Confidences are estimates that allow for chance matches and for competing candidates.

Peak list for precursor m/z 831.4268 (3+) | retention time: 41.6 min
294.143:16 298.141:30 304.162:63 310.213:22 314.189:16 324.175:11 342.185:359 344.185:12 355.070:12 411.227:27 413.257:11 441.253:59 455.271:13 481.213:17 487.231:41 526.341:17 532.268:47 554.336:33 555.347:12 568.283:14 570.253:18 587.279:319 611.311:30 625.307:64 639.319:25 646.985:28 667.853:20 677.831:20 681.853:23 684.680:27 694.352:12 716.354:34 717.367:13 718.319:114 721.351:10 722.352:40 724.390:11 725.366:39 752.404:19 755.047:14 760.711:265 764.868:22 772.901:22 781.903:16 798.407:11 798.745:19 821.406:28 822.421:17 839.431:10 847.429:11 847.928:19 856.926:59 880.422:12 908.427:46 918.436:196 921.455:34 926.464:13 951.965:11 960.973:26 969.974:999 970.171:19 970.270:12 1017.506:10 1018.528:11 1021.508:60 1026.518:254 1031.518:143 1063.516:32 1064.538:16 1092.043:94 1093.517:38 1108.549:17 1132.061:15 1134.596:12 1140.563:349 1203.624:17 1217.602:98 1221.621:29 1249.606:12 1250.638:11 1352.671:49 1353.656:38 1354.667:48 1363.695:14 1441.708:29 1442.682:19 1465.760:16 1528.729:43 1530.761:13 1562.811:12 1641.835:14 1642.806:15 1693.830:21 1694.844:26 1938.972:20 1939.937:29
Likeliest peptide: VLPMLPEALSSHWLSLMPGEER
ID confidence: almost certain
Not ruled out: none
Chemical formula: C112H178N28O32S2 | Theoretical neutral mass: 2491.2603 Da | Mass error: -0.7 ppm | Intensity explained: 76% | Precursor neutral mass: 2491.259 Da | Residues whose order the peaks leave open: S15-L16, P18-E20, E21-R22
Identified fragments: y17²⁺ at 969.974, int LPM at 342.185, y20²⁺ at 1140.563, y5 at 587.279, y20³⁺ at 760.711, y18²⁺ at 1026.518, y8 at 918.436, y9 at 1031.518, y6 at 718.319, y10 at 1217.602, y19²⁺ at 1092.043, y2 at 304.162, b4 at 441.253, y15²⁺ at 856.926, y11 at 1354.667, y13 at 1528.729, y16²⁺ at 921.455, b5 at 554.336, int PEA at 298.141, y12 at 1441.708, y14²⁺ at 821.406, int LPEA at 411.227, y15-H2O at 1694.844, y17-H2O²⁺ at 960.973, int PMLPEA at 639.319, b3 at 310.213, y13²⁺ at 764.868, y11²⁺ at 677.831, y15-H2O²⁺ at 847.928, y21³⁺ M+1 at 798.745, y5-NH3 at 570.253, a5 at 526.341, y5²⁺ at 294.143, y20-NH3²⁺ at 1132.061, int PMLPE at 568.283, int LPML at 455.271, a4 at 413.257, y21³⁺ at 798.407, y18-H2O²⁺ at 1017.506, y12²⁺ at 721.351

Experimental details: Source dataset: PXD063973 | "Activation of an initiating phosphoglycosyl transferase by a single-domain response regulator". Taxonomy: Myxococcus xanthus DK 1622. Recorded for this sample: strain: DK1622 background; material: cells. Proteolytic enzyme: trypsin. Data were collected with HCD fragmentation on Orbitrap Exploris 480.